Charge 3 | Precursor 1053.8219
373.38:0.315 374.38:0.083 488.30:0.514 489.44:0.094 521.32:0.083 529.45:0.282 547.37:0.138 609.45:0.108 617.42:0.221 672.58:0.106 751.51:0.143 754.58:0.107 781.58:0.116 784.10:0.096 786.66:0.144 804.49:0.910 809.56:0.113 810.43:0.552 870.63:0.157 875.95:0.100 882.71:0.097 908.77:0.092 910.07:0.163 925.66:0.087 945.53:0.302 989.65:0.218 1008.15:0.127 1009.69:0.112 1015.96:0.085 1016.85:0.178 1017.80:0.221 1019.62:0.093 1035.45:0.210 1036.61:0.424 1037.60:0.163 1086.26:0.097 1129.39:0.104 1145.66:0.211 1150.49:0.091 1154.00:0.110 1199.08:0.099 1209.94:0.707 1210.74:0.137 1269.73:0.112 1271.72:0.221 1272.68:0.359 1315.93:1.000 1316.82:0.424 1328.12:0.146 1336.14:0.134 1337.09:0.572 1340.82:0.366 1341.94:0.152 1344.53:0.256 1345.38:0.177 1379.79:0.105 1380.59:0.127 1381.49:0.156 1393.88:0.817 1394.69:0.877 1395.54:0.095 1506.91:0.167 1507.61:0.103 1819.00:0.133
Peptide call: RSEDEPPAASASAAPPPQRDEEEPDGVPEK at M+1 (confidence 0.85)
Mods: none; Chemical formula: C131H204N38O53; Intensity explained: 40%; Bond coverage: 10 of 29; Source protein: PRKC apoptosis WT1 regulator protein (PAWR, Q96IZ0); Position in protein: 107-136; Species: Homo sapiens; Measured neutral mass: 3158.444 Da (M+1 peak); Order not shown by the fragments: R1-D4, P6-A13, P15-E22, P24-D25, P28-E29
Ions assigned: 373.38 is y3; 374.38 is y3 isotope; 488.30 is b4; 489.44 is b4 isotope; 529.45 is y5; 617.42 is b5; 870.63 is y8; 910.07 is y16++; 945.53 is y17++; 1209.94 is b23++; 1269.73 is b13; 1271.72 is y25++; 1315.93 is b25++; 1340.82 is b14; 1341.94 is b14 isotope; 1344.53 is b26++; 1393.88 is b27++ or y27++; 1506.91 is b29++; 1819.00 is y16

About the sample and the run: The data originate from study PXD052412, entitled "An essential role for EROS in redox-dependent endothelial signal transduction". The sample derives from Homo sapiens. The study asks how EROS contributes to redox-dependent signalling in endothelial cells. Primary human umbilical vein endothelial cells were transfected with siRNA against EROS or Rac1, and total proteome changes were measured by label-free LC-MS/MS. enzyme=trypsin. Measured on LTQ Orbitrap Elite (CID). The fragment scans are low resolution (about ±0.5 m/z).